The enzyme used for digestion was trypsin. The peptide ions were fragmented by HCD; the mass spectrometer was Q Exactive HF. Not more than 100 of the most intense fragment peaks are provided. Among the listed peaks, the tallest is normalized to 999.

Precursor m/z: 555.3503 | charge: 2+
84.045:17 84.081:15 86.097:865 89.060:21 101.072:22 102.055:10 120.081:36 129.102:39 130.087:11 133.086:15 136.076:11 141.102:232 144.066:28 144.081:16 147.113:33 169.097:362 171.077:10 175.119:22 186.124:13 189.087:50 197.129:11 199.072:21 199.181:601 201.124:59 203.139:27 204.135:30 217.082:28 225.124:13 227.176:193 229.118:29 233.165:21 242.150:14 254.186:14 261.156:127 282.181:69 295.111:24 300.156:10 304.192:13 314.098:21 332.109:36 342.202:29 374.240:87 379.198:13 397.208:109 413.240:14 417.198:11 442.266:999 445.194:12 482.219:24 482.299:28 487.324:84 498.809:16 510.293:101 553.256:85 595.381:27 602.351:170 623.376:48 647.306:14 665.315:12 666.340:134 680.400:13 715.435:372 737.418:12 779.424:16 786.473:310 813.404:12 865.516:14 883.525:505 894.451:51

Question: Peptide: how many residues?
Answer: 11 amino acid residues.

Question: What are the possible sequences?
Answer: ILPAIDLLGGK (prob. 0.99)

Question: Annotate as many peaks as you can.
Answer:
84.081  imm K-NH3
86.097  imm L/I
129.102  y1-H2O
130.087  y1-NH3
141.102  internal PA-CO
147.113  y1
169.097  internal PA
186.124  y2-H2O
199.181  a2
201.124  internal ID-CO
204.135  y2
227.176  b2
229.118  internal ID
261.156  y3
282.181  internal LPA
300.156  internal AID
342.202  internal IDL
374.240  y4
397.208  internal PAID
413.240  internal AIDL
442.266  y9++
487.324  y5
498.809  y10++
510.293  internal PAIDL
595.381  a6
602.351  y6
623.376  b6
715.435  y7
786.473  y8
865.516  y9-H2O
883.525  y9

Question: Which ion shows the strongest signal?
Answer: m/z 442.266: y9++, the last 9 residues (PAIDLLGGK), charge 2+.

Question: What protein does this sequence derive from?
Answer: 1-(5-phosphoribosyl)-5-[(5-phosphoribosylamino)methylideneamino] imidazole-4-carboxamide isomerase (hisA, P74561), residues 3 to 13.

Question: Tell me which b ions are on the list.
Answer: b2 and b6.

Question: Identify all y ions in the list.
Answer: y1, y2, y3, y4, y5, y6, y7, y8, y9 and y10.